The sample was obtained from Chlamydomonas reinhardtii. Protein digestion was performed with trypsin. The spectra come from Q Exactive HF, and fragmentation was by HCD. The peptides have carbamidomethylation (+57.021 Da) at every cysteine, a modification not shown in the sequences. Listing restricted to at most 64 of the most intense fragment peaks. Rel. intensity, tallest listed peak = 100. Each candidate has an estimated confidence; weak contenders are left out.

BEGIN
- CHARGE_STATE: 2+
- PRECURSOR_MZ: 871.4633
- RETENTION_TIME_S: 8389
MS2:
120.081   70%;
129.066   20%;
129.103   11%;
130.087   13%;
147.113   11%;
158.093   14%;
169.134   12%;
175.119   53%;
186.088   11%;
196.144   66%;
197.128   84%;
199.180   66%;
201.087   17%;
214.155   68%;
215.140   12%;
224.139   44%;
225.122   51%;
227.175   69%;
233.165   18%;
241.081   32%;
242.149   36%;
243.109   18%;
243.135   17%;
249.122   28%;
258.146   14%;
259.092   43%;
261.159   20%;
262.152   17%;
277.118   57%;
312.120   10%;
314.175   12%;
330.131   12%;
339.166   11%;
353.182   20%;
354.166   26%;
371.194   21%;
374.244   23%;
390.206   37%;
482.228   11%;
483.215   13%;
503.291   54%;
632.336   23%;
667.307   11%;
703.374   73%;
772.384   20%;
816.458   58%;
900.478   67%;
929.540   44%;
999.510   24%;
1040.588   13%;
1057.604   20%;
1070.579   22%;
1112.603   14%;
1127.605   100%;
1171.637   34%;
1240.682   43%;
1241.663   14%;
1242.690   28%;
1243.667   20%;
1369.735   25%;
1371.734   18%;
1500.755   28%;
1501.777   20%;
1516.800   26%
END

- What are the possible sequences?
  1. QLEEANQLIAELQSR, very high, 99%

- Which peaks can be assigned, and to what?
  158.09 is y1-NH3 | 175.12 is y1 | 186.09 is AN internal | 201.09 is EA internal | 214.16 is a2 | 215.14 is LE-CO internal | 224.14 is b2-H2O | 225.12 is b2-NH3 | 241.08 is EE-H2O internal | 242.15 is b2 | 243.11 is NQ internal | 243.14 is LE internal | 259.09 is EE internal | 262.15 is y2 | 312.12 is EEA-H2O internal | 330.13 is EEA internal | 353.18 is b3-H2O | 354.17 is b3-NH3 | 371.19 is b3 | 390.21 is y3 | 482.23 is b4-H2O | 483.22 is b4-NH3 | 503.29 is y4 | 632.34 is y5 | 667.31 is b6-H2O | 703.37 is y6 | 816.46 is y7 | 929.54 is y8 | 1040.59 is y9-NH3 | 1057.60 is y9 | 1171.64 is y10 | 1242.69 is y11 | 1371.73 is y12 | 1500.76 is y13
Probable second peptide in the scan: LLFELGGIPERELEK/2 at m/z 871.99, with 147.11 is y1 | 227.18 is b2 | 374.24 is b3 | 900.48 is y7 | 1070.58 is y9 | 1127.61 is y10 | 1240.68 is y11 | 1369.74 is y12 | 1516.80 is y13